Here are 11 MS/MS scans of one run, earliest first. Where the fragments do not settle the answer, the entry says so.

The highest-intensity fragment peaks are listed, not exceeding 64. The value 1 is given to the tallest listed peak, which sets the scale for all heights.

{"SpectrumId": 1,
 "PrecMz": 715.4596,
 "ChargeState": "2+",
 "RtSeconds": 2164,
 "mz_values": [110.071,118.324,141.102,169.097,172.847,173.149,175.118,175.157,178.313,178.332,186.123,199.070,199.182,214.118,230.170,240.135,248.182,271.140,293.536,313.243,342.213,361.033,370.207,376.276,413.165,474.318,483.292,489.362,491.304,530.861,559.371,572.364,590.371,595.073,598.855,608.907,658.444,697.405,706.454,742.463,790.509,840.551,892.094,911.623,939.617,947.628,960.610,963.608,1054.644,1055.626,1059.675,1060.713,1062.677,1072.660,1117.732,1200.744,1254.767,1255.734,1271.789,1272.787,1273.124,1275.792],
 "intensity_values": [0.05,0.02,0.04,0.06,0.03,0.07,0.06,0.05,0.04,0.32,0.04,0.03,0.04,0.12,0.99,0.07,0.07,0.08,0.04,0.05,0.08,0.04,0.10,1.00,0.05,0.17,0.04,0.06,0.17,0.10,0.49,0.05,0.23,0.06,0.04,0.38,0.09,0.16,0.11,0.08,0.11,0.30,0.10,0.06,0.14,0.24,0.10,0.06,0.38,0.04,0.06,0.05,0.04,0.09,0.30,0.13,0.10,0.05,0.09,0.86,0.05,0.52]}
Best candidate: GGVVGIK(+229.16)VDK(+229.16)
How sure: 99%
Chemical formula: C59[13C]8H118N14[15N]2O17
Theoretical neutral mass: 1428.9070 Da
Taxon: Homo sapiens
Peak identities: a3 186.12 | b3 214.12 | cleaved tag 230.17 | a5 342.21 | b5 370.21 | y1 376.28 | b6 483.29 | y2 491.30 | y5(2+) 530.86 | y6(2+) 559.37 | y3-H2O 572.36 | y3 590.37 | y7(2+) 608.91 | y8(2+) 658.44 | p-H2O(2+) 706.45 | b7 840.55 | a8 911.62 | b8 939.62 | y4 947.63 | b9 1054.64 | y5 1060.71 | y6 1117.73

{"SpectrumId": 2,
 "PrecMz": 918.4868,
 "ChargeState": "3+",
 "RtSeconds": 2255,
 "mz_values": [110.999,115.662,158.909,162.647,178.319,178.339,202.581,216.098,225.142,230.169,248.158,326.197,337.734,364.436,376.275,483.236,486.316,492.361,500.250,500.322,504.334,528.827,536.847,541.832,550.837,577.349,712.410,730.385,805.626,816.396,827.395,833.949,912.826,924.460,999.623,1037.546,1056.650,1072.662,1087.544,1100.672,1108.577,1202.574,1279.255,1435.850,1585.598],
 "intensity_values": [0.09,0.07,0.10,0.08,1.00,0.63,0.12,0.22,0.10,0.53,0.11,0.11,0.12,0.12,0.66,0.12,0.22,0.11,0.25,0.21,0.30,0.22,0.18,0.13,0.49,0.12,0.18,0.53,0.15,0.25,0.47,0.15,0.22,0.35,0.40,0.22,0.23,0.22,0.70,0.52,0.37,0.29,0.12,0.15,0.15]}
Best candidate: (+229.16)-SK(+229.16)PVETPPEQN(+0.98)GTLTSQPNNR
How sure: 90%
Chemical formula: C111[13C]8H195N31[15N]2O41
Theoretical neutral mass: 2752.4397 Da
Taxon: Homo sapiens
Peak identities: cleaved tag 230.17 | b2(2+) 337.73 | y4-NH3 483.24 | y4 500.25 | b5(2+) 500.32 | b6-H2O(2+) 541.83 | b6(2+) 550.84 | b9(2+) 712.41 | y7 816.40 | y15(2+) 827.40 | b11(2+) 833.95 | b5 999.62 | y10 1087.54 | b6 1100.67 | y11 1202.57

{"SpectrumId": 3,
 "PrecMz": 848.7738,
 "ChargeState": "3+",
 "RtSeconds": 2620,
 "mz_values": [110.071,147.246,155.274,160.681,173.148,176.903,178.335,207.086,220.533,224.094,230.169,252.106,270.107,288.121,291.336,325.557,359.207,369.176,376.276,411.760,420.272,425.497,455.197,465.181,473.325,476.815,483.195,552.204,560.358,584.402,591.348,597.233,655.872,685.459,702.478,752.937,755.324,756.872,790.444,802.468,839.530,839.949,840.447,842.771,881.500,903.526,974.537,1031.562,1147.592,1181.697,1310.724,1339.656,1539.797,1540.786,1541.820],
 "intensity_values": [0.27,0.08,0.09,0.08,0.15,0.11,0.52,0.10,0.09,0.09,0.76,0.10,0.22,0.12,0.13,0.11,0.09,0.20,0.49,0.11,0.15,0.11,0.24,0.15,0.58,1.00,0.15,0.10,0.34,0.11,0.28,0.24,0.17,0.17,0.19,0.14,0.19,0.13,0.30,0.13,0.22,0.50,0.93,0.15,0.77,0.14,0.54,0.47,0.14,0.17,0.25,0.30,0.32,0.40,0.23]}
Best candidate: GGSGSHNWGTVK(+229.16)DELTESPK(+229.16)
How sure: 99%
Chemical formula: C104[13C]8H176N28[15N]2O37
Theoretical neutral mass: 2543.3022 Da
Taxon: Homo sapiens
Peak identities: H immonium 110.07 | cleaved tag 230.17 | y1 376.28 | a6 455.20 | b6-H2O 465.18 | y2 473.33 | b6 483.20 | y3 560.36 | b7 597.23 | y9(2+) 752.94 | b13(2+) 756.87 | y5 790.44 | y10(2+) 802.47 | p-H2O(3+) 842.77 | y12(2+) 881.50 | y6 903.53 | y13(2+) 974.54 | y14(2+) 1031.56 | y8 1147.59

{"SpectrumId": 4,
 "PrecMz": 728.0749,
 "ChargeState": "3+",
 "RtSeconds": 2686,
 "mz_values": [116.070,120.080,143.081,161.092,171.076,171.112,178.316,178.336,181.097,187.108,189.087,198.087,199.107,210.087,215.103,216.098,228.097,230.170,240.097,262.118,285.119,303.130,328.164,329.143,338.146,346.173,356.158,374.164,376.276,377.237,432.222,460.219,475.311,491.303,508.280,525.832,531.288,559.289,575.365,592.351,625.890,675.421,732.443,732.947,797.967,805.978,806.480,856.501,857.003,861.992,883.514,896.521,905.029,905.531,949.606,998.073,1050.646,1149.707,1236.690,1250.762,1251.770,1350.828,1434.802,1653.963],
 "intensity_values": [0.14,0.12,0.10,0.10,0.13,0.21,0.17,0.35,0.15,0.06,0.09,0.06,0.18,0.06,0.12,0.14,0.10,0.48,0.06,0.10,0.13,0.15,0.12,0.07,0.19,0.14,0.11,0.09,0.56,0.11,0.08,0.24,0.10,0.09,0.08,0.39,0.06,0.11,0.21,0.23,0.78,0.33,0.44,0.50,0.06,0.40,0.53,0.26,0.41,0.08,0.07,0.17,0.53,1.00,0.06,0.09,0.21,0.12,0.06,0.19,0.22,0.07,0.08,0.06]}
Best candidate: STGGAPTFNVTVTK(+229.16)TDK(+229.16)
How sure: 99%
Chemical formula: C90[13C]8H162N22[15N]2O31
Theoretical neutral mass: 2181.2047 Da
Taxon: Homo sapiens
Peak identities: F immonium 120.08 | a2 161.09 | b2-H2O 171.08 | internal PT-CO 171.11 | internal PT-H2O 181.10 | b2 189.09 | internal TGG-H2O 198.09 | internal PT 199.11 | internal TGG 216.10 | b3-H2O 228.10 | cleaved tag 230.17 | internal FN 262.12 | b4-H2O 285.12 | b4 303.13 | a5 346.17 | b5-H2O 356.16 | b5 374.16 | y1 376.28 | internal PTFN 460.22 | y4(2+) 475.31 | y2 491.30 | y5(2+) 525.83 | internal PTFNV 559.29 | y6(2+) 575.37 | y3 592.35 | y7(2+) 625.89 | y8(2+) 675.42 | y9(2+) 732.44 | y9(2+)+i 732.95 | y10(2+) 805.98 | y10(2+)+i 806.48 | y11(2+) 856.50 | y11(2+)+i 857.00 | y12-NH3(2+) 896.52 | y12(2+) 905.03 | y12(2+)+i 905.53 | y4 949.61 | y5 1050.65 | y6 1149.71 | y7 1250.76 | y7+i 1251.77

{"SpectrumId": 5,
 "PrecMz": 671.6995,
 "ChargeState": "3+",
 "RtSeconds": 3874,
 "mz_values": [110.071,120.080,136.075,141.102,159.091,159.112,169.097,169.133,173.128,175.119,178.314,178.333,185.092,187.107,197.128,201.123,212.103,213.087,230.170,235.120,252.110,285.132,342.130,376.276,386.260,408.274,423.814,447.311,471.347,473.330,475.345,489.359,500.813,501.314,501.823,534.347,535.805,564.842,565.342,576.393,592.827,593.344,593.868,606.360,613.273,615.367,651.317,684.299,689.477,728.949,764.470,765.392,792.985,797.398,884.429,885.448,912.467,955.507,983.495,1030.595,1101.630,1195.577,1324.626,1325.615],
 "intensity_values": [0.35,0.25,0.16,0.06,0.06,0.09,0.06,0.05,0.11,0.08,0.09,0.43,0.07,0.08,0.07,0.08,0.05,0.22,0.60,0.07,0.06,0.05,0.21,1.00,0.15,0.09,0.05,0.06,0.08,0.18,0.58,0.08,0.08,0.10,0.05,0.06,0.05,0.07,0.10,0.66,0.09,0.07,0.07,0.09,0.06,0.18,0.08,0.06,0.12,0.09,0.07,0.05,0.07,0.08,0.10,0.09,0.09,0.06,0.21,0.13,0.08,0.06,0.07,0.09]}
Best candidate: VSLDVNHFAPDELTVK(+229.16)
How sure: 99%
Chemical formula: C88[13C]4H146N21[15N]O28
Theoretical neutral mass: 2012.0781 Da
Taxon: Homo sapiens
Peak identities: H immonium 110.07 | F immonium 120.08 | a2 159.11 | b2-H2O 169.10 | internal SL-CO 173.13 | internal PD-CO 185.09 | b2 187.11 | internal SL 201.12 | internal PD 213.09 | cleaved tag 230.17 | internal NH 252.11 | internal PDE 342.13 | y1 376.28 | y2 475.35 | y3 576.39 | y4 689.48 | b7 765.39 | b8 912.47 | a9 955.51 | b9 983.50 | y7 1030.60 | y8 1101.63 | b11 1195.58 | b12 1324.63

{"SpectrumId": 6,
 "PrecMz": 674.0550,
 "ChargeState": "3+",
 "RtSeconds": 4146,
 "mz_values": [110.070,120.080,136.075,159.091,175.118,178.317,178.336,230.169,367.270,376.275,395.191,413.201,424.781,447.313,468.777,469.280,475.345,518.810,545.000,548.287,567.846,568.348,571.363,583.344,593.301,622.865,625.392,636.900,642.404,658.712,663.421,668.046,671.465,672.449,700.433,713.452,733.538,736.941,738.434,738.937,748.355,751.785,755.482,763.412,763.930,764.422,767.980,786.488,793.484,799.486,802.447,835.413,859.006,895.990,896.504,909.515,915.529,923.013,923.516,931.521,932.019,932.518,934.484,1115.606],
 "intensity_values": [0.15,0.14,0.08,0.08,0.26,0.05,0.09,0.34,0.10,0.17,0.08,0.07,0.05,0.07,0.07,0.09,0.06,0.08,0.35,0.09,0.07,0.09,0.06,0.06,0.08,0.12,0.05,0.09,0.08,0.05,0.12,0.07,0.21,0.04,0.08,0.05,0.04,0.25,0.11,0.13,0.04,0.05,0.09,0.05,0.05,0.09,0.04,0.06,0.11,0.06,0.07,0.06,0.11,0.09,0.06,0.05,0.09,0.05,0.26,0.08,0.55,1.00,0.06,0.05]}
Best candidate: (+229.16)-LSDK(+72.02)GLK(+229.16)AELMER
How sure: 65%
Peak identities: y1 175.12 | cleaved tag 230.17 | y4 548.29 | b7(2+) 636.90 | b8-H2O(2+) 663.42 | p-H2O(3+) 668.05 | b9(2+) 736.94 | y10(2+) 738.43 | y10(2+)+i 738.94 | y6 748.36 | b10(2+) 793.48 | b5 802.45 | b11(2+) 859.01 | b6 915.53 | b12(2+) 923.52

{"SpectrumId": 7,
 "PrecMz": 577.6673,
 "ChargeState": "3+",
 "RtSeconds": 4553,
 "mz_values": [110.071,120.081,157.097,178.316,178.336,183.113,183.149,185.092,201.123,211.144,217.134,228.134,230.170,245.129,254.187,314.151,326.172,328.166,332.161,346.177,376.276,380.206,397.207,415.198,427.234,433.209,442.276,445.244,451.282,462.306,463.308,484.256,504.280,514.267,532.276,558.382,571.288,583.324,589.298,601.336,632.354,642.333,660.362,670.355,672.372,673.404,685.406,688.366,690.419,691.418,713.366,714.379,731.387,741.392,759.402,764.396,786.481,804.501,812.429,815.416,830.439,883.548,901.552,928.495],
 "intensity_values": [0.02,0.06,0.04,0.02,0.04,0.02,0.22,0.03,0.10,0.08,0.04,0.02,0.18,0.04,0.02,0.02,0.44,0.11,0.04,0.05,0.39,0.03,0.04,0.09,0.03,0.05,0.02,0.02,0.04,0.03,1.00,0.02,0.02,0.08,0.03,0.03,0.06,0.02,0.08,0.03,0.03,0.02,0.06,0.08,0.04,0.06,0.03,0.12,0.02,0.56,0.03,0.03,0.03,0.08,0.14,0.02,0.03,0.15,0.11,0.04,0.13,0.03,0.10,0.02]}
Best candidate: SPFTVGVAAPLDLSK(+229.16)
How sure: 99%
Chemical formula: C77[13C]4H132N17[15N]O23
Theoretical neutral mass: 1729.9817 Da
Taxon: Homo sapiens
Peak identities: F immonium 120.08 | a2 157.10 | internal TV-H2O 183.11 | internal PL-CO 183.15 | b2 185.09 | internal TV 201.12 | internal PL 211.14 | internal PF-CO 217.13 | internal GVA 228.13 | cleaved tag 230.17 | internal PF 245.13 | b3-H2O 314.15 | internal PLD 326.17 | internal PFT-H2O 328.17 | b3 332.16 | internal PFT 346.18 | y1 376.28 | internal APLD 397.21 | b4-H2O 415.20 | b4 433.21 | y6-H2O(2+) 442.28 | internal PFTV 445.24 | y6(2+) 451.28 | y2 463.31 | a5 504.28 | b5-H2O 514.27 | b5 532.28 | y3-H2O 558.38 | b6-H2O 571.29 | b6 589.30 | internal PFTVGV 601.34 | b7-H2O 670.36 | y4-H2O 673.40 | b7 688.37 | y4 691.42 | b8-H2O 741.39 | b8 759.40 | y5 804.50 | b9-H2O 812.43 | b9 830.44 | y6-H2O 883.55 | y6 901.55

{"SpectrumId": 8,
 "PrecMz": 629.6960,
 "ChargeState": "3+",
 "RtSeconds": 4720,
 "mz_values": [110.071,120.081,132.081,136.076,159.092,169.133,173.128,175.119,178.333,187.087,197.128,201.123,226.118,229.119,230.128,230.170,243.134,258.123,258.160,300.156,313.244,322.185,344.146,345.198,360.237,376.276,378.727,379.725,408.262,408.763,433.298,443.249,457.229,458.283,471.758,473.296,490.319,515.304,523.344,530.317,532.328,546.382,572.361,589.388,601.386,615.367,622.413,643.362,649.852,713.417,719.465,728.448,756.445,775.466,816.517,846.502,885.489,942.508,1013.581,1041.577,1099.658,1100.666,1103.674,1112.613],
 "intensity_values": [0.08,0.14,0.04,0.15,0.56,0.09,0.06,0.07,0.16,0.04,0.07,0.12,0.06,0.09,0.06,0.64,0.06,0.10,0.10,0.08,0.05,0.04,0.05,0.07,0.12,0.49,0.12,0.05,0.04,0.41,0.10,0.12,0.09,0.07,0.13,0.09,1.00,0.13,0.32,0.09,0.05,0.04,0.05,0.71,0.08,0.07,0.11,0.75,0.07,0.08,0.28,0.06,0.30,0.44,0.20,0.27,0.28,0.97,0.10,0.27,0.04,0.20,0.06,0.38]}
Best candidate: (+229.16)-DLGQLEGVAWVNK(+229.16)
How sure: 99%
Chemical formula: C80[13C]8H141N19[15N]2O24
Theoretical neutral mass: 1886.0667 Da
Taxon: Homo sapiens
Specificity: one end was not made by the enzyme
Peak identities: W immonium 159.09 | internal AW-CO 230.13 | cleaved tag 230.17 | internal LE 243.13 | internal AW 258.12 | internal LEG 300.16 | b1 345.20 | y1 376.28 | y4-NH3(2+) 379.73 | b2 458.28 | y6(2+) 473.30 | y2 490.32 | b3 515.30 | y3-NH3 572.36 | y3 589.39 | a4 615.37 | b4 643.36 | a5 728.45 | b5 756.45 | y4 775.47 | y5 846.50 | b6 885.49 | b7 942.51 | a8 1013.58 | b8 1041.58 | b9 1112.61

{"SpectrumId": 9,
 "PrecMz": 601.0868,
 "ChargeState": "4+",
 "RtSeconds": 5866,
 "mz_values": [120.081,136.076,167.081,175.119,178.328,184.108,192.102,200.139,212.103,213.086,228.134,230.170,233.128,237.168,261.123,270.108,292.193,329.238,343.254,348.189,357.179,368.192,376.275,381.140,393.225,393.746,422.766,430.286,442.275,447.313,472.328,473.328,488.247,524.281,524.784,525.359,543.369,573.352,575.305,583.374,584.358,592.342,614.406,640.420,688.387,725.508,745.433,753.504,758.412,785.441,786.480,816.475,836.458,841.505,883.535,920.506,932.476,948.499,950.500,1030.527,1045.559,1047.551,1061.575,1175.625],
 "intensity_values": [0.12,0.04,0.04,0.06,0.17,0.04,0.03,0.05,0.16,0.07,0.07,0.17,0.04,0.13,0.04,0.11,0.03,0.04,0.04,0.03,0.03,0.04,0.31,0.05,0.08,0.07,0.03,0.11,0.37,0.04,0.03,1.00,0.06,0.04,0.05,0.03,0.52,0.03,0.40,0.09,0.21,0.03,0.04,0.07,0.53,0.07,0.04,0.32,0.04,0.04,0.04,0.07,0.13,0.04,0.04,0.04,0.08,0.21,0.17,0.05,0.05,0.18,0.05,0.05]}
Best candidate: (+229.16)-VMDIPYLNLEGPDLQPK(+229.16) as its M+1 isotope
How sure: 99%
Chemical formula: C104[13C]8H180N22[15N]2O31S
Theoretical neutral mass: 2399.3176 Da
Taxon: Homo sapiens
Peak identities: Y immonium 136.08 | internal LN-CO 200.14 | internal PD 213.09 | internal LN 228.13 | cleaved tag 230.17 | internal PY-CO 233.13 | y2(2+) 237.17 | internal PY 261.12 | internal GPD 270.11 | b1 329.24 | internal NLE 357.18 | y1 376.28 | y2 473.33 | internal PYLN 488.25 | b3 575.31 | y3-H2O 583.37 | y3-NH3 584.36 | b4 688.39 | b5 785.44 | a6 920.51 | b6 948.50 | b8 1175.63

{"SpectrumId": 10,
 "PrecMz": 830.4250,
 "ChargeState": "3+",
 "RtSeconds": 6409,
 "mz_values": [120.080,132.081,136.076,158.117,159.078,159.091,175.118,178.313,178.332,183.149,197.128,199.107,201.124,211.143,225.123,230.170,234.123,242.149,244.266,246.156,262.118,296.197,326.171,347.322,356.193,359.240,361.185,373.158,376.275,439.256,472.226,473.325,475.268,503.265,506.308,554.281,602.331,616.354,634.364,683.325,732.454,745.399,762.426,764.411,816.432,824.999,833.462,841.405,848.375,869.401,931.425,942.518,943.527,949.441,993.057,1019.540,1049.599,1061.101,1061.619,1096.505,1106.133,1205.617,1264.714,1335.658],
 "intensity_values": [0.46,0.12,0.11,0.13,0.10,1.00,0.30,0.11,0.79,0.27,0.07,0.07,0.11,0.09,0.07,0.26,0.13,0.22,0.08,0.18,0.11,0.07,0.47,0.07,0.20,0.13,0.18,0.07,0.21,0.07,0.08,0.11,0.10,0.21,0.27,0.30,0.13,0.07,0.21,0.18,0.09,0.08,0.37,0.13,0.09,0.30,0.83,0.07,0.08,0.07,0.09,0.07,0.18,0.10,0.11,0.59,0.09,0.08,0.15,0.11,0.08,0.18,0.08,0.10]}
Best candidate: LQNFVPIDLDEWWAQQFLAR
How sure: 99%
Chemical formula: C118H169N29O31
Theoretical neutral mass: 2488.2539 Da
Taxon: Homo sapiens
Peak identities: F immonium 120.08 | W immonium 159.09 | y1 175.12 | internal PI-CO 183.15 | internal VP 197.13 | internal PI 211.14 | b2-NH3 225.12 | internal NF-CO 234.12 | b2 242.15 | y2 246.16 | internal NF 262.12 | internal PID 326.17 | b3 356.19 | y3 359.24 | internal NFV 361.19 | internal PIDL 439.26 | a4 475.27 | b4 503.27 | y4 506.31 | internal PIDLD 554.28 | b5 602.33 | y5 634.36 | internal PIDLDE 683.33 | y6-NH3 745.40 | y6 762.43 | y7-NH3 816.43 | y7 833.46 | y8 1019.54 | y9 1205.62

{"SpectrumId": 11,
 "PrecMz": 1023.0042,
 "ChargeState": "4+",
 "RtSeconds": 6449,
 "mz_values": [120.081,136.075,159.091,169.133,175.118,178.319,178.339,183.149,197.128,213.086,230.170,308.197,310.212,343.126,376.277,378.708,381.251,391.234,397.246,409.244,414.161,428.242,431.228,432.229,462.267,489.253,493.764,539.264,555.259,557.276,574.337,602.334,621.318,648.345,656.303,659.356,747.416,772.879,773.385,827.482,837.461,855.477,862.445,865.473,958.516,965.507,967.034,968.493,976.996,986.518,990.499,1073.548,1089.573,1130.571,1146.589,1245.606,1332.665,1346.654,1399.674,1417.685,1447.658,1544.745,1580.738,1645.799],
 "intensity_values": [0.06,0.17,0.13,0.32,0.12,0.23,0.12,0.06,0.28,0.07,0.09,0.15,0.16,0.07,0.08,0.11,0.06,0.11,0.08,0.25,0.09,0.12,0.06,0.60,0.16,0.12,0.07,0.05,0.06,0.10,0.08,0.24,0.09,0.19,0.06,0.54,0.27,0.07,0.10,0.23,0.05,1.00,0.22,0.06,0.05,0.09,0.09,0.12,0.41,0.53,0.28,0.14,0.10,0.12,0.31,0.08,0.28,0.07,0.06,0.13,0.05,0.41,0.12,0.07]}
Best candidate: (+229.16)-SN(+0.98)GLGPVMSGNTAYPVISC(+57.02)PPLTPDWGVQDVWSSLR as its M+1 isotope
How sure: 90%
Chemical formula: C179[13C]4H280N45[15N]O56S2
Theoretical neutral mass: 4087.0022 Da
Taxon: Homo sapiens
Peak identities: Y immonium 136.08 | W immonium 159.09 | internal PV-CO 169.13 | y1 175.12 | internal PV 197.13 | internal PD 213.09 | cleaved tag 230.17 | internal PPL 308.20 | internal PVI 310.21 | internal PVIS 397.25 | internal PPLT 409.24 | internal AYPV 431.23 | b2 432.23 | y4 462.27 | b3 489.25 | internal PDWGV 555.26 | internal PVISC(+57.02) 557.28 | a4 574.34 | b4 602.33 | y5 648.35 | b5 659.36 | y6 747.42 | y13(2+) 772.88 | y13(2+)+i 773.39 | a7 827.48 | b7-H2O 837.46 | b7 855.48 | y7 862.45 | y17(2+) 977.00 | b8 986.52 | y8 990.50 | b9 1073.55 | y9 1089.57 | b10 1130.57 | y10 1146.59 | y11 1332.67 | b13-NH3 1399.67 | y13 1544.75 | y14 1645.80

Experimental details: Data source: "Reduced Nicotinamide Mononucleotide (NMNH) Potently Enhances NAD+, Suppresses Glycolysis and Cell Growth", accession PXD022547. The biological source of the sample is Homo sapiens. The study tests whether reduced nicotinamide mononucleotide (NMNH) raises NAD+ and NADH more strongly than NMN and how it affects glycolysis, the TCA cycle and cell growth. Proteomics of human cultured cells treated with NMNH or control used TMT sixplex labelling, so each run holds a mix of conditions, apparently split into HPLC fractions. Sample details: material: cultured cells. Proteins were subjected to digestion with trypsin. Peptides were fragmented with HCD and the spectra were recorded on Orbitrap Fusion Lumos.